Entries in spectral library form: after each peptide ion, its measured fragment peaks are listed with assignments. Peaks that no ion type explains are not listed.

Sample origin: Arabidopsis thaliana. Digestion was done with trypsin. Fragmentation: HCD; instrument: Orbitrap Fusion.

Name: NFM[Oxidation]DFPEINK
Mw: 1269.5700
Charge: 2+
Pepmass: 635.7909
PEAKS
  120.080 ... 33 F immonium
  227.102 ... 25 int. PE
  234.124 ... 68 a2
  261.155 ... 47 y2
  374.241 ... 24 y3
  410.138 ... 29 int. FM[Oxidation]D
  600.334 ... 100 y5
  747.401 ... 37 y6
  862.434 ... 66 y7
  945.473 ... 26 y8-CH4SO
  1009.465 ... 46 y8
$$$$
Match confidence: 99%

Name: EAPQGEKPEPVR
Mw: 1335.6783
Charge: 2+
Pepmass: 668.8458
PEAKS
  173.091 ... 4 a2
  175.118 ... 5 y1
  183.075 ... 1 b2-H2O
  198.123 ... 2 int. PQ-CO
  201.086 ... 3 b2
  226.118 ... 11 int. PQ
  283.139 ... 1 int. PQG
  297.155 ... 1 int. APQ
  371.239 ... 9 y3
  412.181 ... 7 int. PQGE
  456.249 ... 2 y8++
  511.273 ... 2 y9-H2O++
  511.765 ... 5 y9-NH3++
  520.280 ... 5 y9++
  540.277 ... 5 int. PQGEK
  559.802 ... 3 y10-H2O++
  560.294 ... 4 y10-NH3++
  568.806 ... 100 y10++
  597.335 ... 23 y5
  604.324 ... 10 y11++
  612.261 ... 1 b6
  659.840 ... 28 prec-H2O++
  725.429 ... 10 y6
  854.470 ... 3 y7
  894.466 ... 1 y8-NH3
  911.494 ... 21 y8
  966.446 ... 1 b9
  1022.522 ... 1 y9-NH3
  1039.549 ... 5 y9
  1136.600 ... 8 y10
$$$$
Match confidence: 99%

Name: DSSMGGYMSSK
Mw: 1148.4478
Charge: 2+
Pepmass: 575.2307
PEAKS
  104.053 ... 9 M immonium
  136.076 ... 16 Y immonium
  175.071 ... 23 a2
  185.056 ... 14 b2-H2O
  203.067 ... 12 b2
  234.144 ... 9 y2
  272.088 ... 41 b3-H2O
  321.177 ... 22 y3
  452.216 ... 11 y4
  615.279 ... 6 y5
  672.301 ... 18 y6
  729.322 ... 100 y7
  860.360 ... 25 y8
  947.394 ... 23 y9
$$$$
Match confidence: 99%